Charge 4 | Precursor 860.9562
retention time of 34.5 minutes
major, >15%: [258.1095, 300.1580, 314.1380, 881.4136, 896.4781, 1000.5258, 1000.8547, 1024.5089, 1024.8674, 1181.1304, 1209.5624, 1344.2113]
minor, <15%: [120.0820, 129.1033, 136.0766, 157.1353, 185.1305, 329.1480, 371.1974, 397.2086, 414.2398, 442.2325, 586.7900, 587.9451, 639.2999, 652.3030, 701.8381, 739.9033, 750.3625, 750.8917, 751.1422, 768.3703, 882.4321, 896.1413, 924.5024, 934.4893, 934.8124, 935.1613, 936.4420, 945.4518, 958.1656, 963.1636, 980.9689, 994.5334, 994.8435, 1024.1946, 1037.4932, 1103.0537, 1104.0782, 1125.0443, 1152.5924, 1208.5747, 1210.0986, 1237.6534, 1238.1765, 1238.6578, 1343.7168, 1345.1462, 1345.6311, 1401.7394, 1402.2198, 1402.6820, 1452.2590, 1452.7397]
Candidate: LADAAPTDPDLGVIEDVRDHGGPEIWVIRDAK - strong, 90%
Mods: none
Chemical formula: C151H238N42O50
Monoisotopic mass: 3439.7372 Da
Source protein: Ribosome maturation factor RimM (rimM, A0A4V0YQK0)
Protein positions: 114-145
Labelled peaks:
ion	m/z
y(1)-H2O	129.1033
a(2)	157.1353
b(2)	185.1305
int(ADA)	258.1095
b(3)	300.1580
int(PTD)	314.1380
int(ADAA)	329.1480
b(4)	371.1974
int(GPEI)	397.2086
a(5)	414.2398
b(5)	442.2325
int(PTDPDL)	639.2999
y(24) 3+	896.1413
y(24) 3+ 13C	896.4781
y(16) 2+	924.5024
y(25) 3+	934.4893
y(27) 3+	1000.5258
y(27) 3+ 13C	1000.8547
y(28) 3+	1024.1946
y(20) 2+	1152.5924
y(21) 2+	1181.1304
y(22) 2+	1237.6534
y(24) 2+	1343.7168
y(24) 2+ 13C	1344.2113

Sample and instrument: The sample: material: cells; genotype: wild type; treatment: electron donor: ethanol; dose: 20 mM; medium: sulfate basal medium with cobalt and vitamin B12; time: mid-exponential phase. Peptides were produced with trypsin as the protease. Mass spectrometer Orbitrap Exploris 480, fragmentation HCD.